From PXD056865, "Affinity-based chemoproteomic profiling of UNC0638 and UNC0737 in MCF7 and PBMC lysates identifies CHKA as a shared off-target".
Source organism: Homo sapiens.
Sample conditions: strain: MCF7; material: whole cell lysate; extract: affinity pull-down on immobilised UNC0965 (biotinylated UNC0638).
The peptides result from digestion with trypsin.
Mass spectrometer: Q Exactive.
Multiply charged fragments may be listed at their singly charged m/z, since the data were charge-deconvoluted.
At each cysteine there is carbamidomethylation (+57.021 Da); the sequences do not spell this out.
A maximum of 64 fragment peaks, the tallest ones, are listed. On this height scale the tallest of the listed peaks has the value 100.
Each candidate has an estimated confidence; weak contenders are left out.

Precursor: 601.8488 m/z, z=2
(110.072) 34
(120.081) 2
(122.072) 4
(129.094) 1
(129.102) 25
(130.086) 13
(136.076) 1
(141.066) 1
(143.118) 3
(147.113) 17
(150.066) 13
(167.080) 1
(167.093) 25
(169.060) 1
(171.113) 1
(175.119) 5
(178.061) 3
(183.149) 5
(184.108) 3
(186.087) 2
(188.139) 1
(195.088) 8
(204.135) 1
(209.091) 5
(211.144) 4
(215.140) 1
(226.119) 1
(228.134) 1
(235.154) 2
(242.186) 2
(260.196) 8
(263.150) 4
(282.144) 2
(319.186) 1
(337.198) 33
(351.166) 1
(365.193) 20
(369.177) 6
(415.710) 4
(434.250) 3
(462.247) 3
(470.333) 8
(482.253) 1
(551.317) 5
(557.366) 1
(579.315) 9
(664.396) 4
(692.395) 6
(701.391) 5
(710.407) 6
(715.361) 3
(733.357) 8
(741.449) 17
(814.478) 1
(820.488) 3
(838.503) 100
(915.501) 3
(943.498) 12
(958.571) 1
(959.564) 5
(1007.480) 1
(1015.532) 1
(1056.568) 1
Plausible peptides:
1. GLGHPPSSPLLK | 0.99
Formula: C55H91N15O15; Calculated mass: 1201.6819 Da; Mass error: +0.9 ppm; Matched intensity: 80%; Precursor neutral mass: 1201.683 Da; Order not shown by the fragments: G1-L2, P6-S7
Peak identities: 110.072 is imm. H, 129.102 is y1-H2O, 130.086 is y1-NH3, 143.118 is a2, 147.113 is y1, 167.093 is int. GH-CO, 171.113 is b2, 183.149 is int. PL-CO, 195.088 is int. GH, 211.144 is int. PL, 228.134 is b3, 242.186 is y2-H2O, 260.196 is y2, 282.144 is int. PPS, 337.198 is a4, 365.193 is b4, 369.177 is int. PPSS, 415.710 is b9^2, 434.250 is a5, 462.247 is b5, 470.333 is y4, 557.366 is y5, 579.315 is int. PPSSPL, 733.357 is b8, 741.449 is y7, 820.488 is y8-H2O, 838.503 is y8, 915.501 is a10, 943.498 is b10